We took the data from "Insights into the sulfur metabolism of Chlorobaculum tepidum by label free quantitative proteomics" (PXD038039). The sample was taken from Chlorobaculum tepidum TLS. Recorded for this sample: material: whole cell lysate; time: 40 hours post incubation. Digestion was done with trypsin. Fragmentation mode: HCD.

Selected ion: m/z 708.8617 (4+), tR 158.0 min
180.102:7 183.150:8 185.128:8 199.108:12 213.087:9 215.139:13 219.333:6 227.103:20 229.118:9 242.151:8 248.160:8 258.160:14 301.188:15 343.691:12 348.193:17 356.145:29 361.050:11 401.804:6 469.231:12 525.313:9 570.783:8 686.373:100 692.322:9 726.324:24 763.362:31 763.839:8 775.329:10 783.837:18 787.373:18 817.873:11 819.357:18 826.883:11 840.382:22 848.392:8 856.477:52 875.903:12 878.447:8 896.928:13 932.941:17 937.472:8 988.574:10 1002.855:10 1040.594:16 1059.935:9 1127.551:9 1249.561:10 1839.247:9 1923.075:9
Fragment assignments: 686.37 [y6] | 343.69 [y6(2+)] | 856.48 [y8] | 1040.59 [y10] | 787.37 [b6] | 726.32 [b11(2+)] | 783.84 [b12(2+)] | 840.38 [b13(2+)] | 896.93 [b14(2+)] | 775.33 [b12-NH3(2+)] | 258.16 [a2] | 185.13 [int. IA] | 199.11 [int. PE-CO] | 227.10 [int. PE] | 229.12 [int. VE] | 242.15 [int. AIG] | 356.15 [int. PEE] | 469.23 [int. LPEE]
Ranked matches:
1) WVERTDKEEYDDLIAIGLPEEIAK | 0.90
Modified residues: none; Formula: C127H198N30O43; Calculated monoisotopic mass: 2831.4229 Da; Error: -1.8 ppm; Bonds covered: 7 of 23; Taxon: Chlorobaculum tepidum; Precursor neutral mass: 2831.418 Da; Order taken from the database: W1-D6, K7-D11, A15-I16, G17-L18, P19-K24